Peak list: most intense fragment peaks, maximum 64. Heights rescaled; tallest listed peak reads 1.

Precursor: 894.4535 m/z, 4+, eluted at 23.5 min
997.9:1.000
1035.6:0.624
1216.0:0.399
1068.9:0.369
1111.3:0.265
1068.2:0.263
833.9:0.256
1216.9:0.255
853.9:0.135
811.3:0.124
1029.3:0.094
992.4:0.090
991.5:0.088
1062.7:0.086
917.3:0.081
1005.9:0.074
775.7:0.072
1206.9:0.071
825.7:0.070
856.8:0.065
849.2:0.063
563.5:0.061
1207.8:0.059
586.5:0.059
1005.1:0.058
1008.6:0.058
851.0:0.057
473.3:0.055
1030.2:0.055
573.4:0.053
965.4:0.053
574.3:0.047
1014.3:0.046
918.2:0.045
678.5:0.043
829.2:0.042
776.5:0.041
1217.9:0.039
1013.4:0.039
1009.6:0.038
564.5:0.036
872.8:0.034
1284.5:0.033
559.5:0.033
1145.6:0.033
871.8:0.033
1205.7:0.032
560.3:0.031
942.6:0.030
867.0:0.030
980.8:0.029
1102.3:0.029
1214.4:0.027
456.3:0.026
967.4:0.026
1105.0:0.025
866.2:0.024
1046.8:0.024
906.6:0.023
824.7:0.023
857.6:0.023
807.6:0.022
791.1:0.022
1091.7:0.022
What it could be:
- NMKVLPGMHHPIQMKPADSEKNNAVEDRKLF, 0.99
Elemental formula: C155H252N46O45S3
Monoisotopic mass: 3573.8007 Da
Intensity explained: 18%
Bond coverage: 10 of 30
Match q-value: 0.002
Source protein: CUGBP Elav-like family member 1 (CELF1, Q92879)
Location: 81-111
Protein's organism: Homo sapiens
Observed mass: 3573.785 Da
Residues the ladder does not order: N1-K3, P6-H9, P11-K15, P16-K21, N23-A24, V25-D27, R28-F31
Peaks accounted for:
- 563.5: y4
- 906.6: y7
- 1091.7: y9
- 1205.7: y10
- 917.3: y16^2
- 1216.0: y21^2
- 1068.2: y28^3
- 473.3: b4
- 586.5: b5
- 1008.6: b9
- 1145.6: b10
- 1009.6: b9 M+1

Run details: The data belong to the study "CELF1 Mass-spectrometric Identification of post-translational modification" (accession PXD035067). The sample originates from Homo sapiens. Proteins were proteolysed with chymotrypsin. The fragmentation method was CID, and the measurements were made on Orbitrap Fusion Lumos. Fragments were measured at unit resolution, so match them within 0.5 m/z.